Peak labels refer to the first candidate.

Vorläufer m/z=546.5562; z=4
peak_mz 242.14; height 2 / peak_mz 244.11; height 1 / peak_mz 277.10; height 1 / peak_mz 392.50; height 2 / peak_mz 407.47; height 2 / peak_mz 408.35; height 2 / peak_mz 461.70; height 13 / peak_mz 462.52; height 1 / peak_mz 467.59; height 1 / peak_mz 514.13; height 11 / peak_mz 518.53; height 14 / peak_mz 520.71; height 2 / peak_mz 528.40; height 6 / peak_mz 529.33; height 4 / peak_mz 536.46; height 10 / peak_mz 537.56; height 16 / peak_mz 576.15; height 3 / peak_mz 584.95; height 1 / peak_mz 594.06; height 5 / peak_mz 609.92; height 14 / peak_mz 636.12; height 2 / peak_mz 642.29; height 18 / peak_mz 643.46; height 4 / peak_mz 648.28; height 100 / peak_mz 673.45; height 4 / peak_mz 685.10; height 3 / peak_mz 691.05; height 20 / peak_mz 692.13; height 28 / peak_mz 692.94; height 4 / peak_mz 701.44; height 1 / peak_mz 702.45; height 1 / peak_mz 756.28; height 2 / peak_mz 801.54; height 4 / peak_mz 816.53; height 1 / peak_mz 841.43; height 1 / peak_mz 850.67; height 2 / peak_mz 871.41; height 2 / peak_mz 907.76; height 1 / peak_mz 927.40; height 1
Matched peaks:
461.70 y13+++
536.46 y10++
576.15 y16+++
594.06 y11++
609.92 y17+++
648.28 y18+++
673.45 b6
691.05 y19+++
692.13 y13++
801.54 b7
Ranking:
#1 IKDTTNKPVDTSRPTVVSPK - 0.99
Mass error: -0.0 ppm; Cleavages seen: 8 of 19; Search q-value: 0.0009; Protein match: Pyruvate oxidase (poxB, A0A0H3KIX5); Residues: 170-189; Protein's organism: Staphylococcus aureus; Order not shown by the fragments: T5-N6, P8-V9, T11-K20

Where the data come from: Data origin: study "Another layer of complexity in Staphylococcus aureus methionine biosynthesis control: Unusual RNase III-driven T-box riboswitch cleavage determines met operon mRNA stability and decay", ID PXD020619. The biological source of the sample is Staphylococcus aureus subsp. aureus str. Newman. Sample conditions: strain: Newman; material: cells; medium: chemically defined medium without methionine; treatment: methionine addition after methionine deprivation; dose: 10 mM methionine. The peptides come from proteins digested with trypsin. MS2 resolution: low (0.5 m/z tolerance).